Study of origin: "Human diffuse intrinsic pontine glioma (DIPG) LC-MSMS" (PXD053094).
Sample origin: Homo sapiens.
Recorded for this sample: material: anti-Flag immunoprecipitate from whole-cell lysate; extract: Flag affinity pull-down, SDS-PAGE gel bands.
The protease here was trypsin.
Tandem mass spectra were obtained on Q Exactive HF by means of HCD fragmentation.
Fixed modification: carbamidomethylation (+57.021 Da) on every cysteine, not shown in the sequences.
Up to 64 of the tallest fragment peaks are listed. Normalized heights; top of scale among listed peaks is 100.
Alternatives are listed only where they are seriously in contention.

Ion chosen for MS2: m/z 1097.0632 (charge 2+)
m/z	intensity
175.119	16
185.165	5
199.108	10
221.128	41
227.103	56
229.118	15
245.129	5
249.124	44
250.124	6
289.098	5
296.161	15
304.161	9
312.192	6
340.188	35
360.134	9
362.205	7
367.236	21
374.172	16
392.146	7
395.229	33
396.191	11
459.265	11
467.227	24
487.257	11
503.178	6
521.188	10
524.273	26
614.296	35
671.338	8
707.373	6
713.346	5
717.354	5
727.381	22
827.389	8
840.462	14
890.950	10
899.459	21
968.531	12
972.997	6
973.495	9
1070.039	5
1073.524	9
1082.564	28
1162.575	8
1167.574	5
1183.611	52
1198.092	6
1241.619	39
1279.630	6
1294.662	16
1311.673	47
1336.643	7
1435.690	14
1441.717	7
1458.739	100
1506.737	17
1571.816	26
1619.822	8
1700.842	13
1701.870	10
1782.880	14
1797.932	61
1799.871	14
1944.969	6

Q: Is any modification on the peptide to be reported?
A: No modifications to list.

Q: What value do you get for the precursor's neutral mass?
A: 2192.112 Da; that is (m/z − 1.00728) times 2.

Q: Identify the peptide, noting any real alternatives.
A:
1) TFFPEIFQTNQLLFYER	99%

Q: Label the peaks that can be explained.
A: y1 = 175.12 | PE-CO internal = 199.11 | a2 = 221.13 | PE internal = 227.10 | FP internal = 245.13 | b2 = 249.12 | y2 = 304.16 | PEI internal = 340.19 | FPE internal = 374.17 | b3 = 396.19 | y3 = 467.23 | FPEI internal = 487.26 | y4 = 614.30 | b6-H2O = 717.35 | y5 = 727.38 | y6 = 840.46 | y14-NH3++ = 890.95 | y14++ = 899.46 | y7 = 968.53 | y15++ = 973.00 | y15++ M+1 = 973.50 | y8 = 1082.56 | y9 = 1183.61 | y10-NH3 = 1294.66 | y10 = 1311.67 | y11-NH3 = 1441.72 | y11 = 1458.74 | y12 = 1571.82 | y13 = 1700.84 | y14 = 1797.93 | y15 = 1944.97

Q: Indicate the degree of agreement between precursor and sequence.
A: Theoretical m/z 1097.0544; mass error +8.0 ppm.

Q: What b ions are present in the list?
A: b2 and b3.

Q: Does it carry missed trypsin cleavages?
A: No.